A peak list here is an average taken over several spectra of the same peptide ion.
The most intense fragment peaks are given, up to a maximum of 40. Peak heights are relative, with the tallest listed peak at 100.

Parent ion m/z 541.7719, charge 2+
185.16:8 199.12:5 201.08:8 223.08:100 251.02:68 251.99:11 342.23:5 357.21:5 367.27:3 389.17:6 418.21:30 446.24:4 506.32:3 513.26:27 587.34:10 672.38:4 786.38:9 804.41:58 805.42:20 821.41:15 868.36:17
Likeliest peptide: YDSGEIGLTK (tentative)
Matched peaks: 251.02 is a2; 418.21 is y4; 513.26 is y5-H2O; 786.38 is y8-H2O; 804.41 is y8; 805.42 is y8 isotope

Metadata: The analysed material came from Zea mays. These are HCD spectra. Expect fragment mass errors of up to 0.5 m/z.